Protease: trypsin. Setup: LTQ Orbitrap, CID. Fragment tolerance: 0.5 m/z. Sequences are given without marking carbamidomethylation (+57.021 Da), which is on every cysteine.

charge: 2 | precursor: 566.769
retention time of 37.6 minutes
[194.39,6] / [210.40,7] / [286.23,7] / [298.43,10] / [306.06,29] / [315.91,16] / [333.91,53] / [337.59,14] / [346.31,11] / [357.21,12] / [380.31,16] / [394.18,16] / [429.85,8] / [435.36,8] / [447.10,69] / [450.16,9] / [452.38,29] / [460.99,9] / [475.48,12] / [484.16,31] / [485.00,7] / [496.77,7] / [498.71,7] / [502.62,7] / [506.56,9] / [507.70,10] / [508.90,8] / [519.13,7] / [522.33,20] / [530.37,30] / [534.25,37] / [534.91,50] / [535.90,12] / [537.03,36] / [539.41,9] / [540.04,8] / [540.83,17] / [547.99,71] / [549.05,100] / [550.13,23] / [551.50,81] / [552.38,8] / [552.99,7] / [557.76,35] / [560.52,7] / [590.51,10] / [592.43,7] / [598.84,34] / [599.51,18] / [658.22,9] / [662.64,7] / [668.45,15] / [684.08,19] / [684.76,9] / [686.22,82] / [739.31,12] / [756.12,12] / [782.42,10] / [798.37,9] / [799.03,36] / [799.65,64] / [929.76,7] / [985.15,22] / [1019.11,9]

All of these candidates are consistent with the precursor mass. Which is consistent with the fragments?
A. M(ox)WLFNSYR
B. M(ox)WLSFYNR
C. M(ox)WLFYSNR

B.

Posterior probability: 99%
Explained peaks: y3 = 452.38, y5 = 686.22, y6 = 799.65, y7 = 985.15, b2 = 333.91, b3 = 447.10, b4 = 534.25, b2-H2O = 315.91, a2 = 306.06, prec-H2O²⁺ = 557.76